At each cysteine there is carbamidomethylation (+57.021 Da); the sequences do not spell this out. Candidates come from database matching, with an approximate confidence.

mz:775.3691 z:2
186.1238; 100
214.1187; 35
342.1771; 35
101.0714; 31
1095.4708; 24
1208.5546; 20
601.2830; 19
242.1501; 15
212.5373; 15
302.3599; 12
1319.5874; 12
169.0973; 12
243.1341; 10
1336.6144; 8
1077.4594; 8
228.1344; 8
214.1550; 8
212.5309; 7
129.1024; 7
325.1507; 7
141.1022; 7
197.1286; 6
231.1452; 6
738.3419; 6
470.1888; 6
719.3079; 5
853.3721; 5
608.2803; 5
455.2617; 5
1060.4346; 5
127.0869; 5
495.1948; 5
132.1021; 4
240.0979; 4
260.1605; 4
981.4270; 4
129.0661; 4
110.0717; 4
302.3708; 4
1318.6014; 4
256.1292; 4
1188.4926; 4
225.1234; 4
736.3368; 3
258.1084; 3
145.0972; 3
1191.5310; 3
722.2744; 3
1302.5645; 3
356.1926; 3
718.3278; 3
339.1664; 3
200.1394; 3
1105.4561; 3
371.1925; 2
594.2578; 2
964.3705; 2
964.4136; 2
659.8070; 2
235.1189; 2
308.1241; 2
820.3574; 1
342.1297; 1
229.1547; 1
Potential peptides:
  NVQLNQDHPDEQL, probability 0.99
Modifications: none
Explained intensity: 73%
Bonds covered: 9 of 12
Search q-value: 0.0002
Precursor neutral mass: 1548.724 Da
Termini: one end was not made by the enzyme
Annotation: 186.12 a2 | 214.12 b2 | 342.18 b3 | 101.07 imm(Q) | 1095.47 y9 | 1208.55 y10 | 601.28 y5 | 242.15 y2-18 | 1319.59 y11-17 | 243.13 y2-17 | 1336.61 y11 | 1077.46 y9-18 | 228.13 VQ internal | 325.15 b3-17 | 738.34 y6 | 470.19 PDEQ internal | 853.37 y7 | 455.26 b4 | 495.19 NQDH internal | 132.10 y1 | 240.10 EQ-18 internal | 260.16 y2 | 981.43 y8 | 110.07 imm(H) | 1318.60 y11-18 | 258.11 EQ internal | 1191.53 y10-17 | 356.19 QLN internal | 200.14 VQ-28 internal | 371.19 y3-18 | 659.81 y11-18^2 | 235.12 HP internal | 342.13 PDE internal

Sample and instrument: The sample analysed here came from Legionella pneumophila. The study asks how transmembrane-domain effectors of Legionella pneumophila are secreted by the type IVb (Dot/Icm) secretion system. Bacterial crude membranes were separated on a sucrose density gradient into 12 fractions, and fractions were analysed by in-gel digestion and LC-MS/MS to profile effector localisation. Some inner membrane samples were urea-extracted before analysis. The enzyme used for digestion was trypsin. Spectra were acquired by HCD fragmentation; the instrument was Q Exactive.